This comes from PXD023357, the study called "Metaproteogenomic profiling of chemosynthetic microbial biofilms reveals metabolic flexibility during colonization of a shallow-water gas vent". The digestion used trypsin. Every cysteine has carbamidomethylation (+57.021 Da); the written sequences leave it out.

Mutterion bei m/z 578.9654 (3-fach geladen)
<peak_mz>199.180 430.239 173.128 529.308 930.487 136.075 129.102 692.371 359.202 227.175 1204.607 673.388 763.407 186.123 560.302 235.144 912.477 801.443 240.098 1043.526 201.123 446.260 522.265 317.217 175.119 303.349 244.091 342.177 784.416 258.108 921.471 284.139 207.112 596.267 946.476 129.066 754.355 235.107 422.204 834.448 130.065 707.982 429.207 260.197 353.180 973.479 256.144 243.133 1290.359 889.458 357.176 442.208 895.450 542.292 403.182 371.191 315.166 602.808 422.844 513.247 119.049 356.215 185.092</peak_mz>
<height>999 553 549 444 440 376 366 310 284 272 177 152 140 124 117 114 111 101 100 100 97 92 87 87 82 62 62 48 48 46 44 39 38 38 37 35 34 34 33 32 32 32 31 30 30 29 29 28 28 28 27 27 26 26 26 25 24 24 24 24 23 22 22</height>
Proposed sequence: SLDSKPWSAAYVAPSR (high)
Molecular formula: C78H119N21O24
Theoretical neutral mass: 1733.8737 Da
Precursor error: +0.4 ppm
Intensity explained: 46%
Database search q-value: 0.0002
Stretches of unproven order: S1-L2, D3-S4, P6-W7, P14-S15
Interpreted peaks: imm Y (136.075) | a2 (173.128) | y1 (175.119) | internal PS (185.092) | b2 (201.123) | y4-NH3 2+ (207.112) | internal AY (235.107) | internal PW-CO (256.144) | internal PW (284.139) | y3-NH3 (342.177) | y3 (359.202) | b4 (403.182) | y4 (430.239) | internal PWSA (442.208) | internal PWSAA (513.247) | b10 2+ (522.265) | y5 (529.308) | y11 2+ (602.808) | y6 (692.371) | y7 (763.407) | y8 (834.448) | y9 (921.471) | y11 (1204.607)